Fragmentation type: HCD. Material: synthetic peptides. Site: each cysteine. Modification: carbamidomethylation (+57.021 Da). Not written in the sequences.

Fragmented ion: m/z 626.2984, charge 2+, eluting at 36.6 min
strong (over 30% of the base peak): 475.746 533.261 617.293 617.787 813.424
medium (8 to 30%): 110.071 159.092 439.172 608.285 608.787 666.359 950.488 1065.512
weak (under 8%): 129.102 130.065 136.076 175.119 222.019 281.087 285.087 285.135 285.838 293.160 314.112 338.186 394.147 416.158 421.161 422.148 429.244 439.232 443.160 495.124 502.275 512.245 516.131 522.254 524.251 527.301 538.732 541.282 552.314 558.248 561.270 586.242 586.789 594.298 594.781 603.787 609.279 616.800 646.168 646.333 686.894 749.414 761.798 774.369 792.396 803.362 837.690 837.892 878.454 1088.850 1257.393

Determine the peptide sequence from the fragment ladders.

Taking the precursor at m/z 626.2984 with its charge of 2+, we get a neutral mass of 1250.582 Da.

From a start of water plus a proton (19.018), the y ions read from the C-terminal end:
y1 175.119: +156.101 = R
y2 338.186: +163.067 = Y
y3 439.232: +101.046 = T
y4 552.314: +113.082 = L/I
y5 666.359: +114.045 = N
y6 813.424: +147.065 = F
y7 950.488: +137.064 = H
y8 1065.512: +115.024 = D
Step from the final y ion to the whole peptide (MH+): 186.08 = W

b series, N-terminal end first, starting from the mass of a proton (1.007):
b 439.172: +438.165 = a gap of unknown composition
b 586.242: +147.070 = F

Assigned peptide WDHFNLTYR, theoretical mass 1250.583 Da. Caveat: nothing in these steps tells L from I.

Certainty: confident, 99%
Fragment annotation: 110.071: immonium H | 136.076: immonium Y | 159.092: immonium W | 175.119: y1 | 285.135: internal HF | 338.186: y2 | 421.161: b3-H2O | 439.172: b3 | 439.232: y3 | 475.746: y7^2 | 524.251: y8-H2O^2 | 533.261: y8^2 | 552.314: y4 | 558.248: a4 | 586.242: b4 | 617.293: precursor-H2O^2 | 617.787: precursor-NH3^2 | 666.359: y5 | 813.424: y6 | 950.488: y7 | 1065.512: y8